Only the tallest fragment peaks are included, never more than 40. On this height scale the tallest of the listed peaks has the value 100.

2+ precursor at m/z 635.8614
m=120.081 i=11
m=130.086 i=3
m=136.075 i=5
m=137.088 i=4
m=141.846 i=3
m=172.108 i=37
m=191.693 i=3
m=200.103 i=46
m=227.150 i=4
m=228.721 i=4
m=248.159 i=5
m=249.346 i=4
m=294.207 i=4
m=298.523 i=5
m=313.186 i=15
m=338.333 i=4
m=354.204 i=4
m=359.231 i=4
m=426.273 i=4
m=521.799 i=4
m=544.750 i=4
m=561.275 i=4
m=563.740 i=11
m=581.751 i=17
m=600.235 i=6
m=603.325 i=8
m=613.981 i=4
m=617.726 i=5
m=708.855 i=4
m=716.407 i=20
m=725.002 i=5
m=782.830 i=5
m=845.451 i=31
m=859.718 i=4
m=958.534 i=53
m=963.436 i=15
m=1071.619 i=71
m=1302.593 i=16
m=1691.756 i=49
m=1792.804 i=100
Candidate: (+57.02)-AALLELWELR
Confidence: medium, 65%
Next best: other (very low, 35%)
Ions assigned: 172.11 = a2; 200.10 = b2; 313.19 = b3; 426.27 = b4; 603.33 = y4; 716.41 = y5; 845.45 = y6; 958.53 = y7; 1071.62 = y8

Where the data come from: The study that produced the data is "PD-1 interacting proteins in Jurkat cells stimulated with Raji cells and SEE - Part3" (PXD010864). The sample was taken from Homo sapiens. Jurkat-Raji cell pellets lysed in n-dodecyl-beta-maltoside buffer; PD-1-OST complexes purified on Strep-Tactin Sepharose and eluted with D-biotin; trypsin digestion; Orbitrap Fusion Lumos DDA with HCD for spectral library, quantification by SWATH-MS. Sample details: strain: Jurkat T cells with Raji B cells; material: cell lysate; extract: Strep-Tactin affinity purification of PD-1 complexes. The sample was digested using trypsin. The data come from Orbitrap Fusion Lumos. Fragment peaks have been charge-reduced to 1+ wherever their charge could be determined.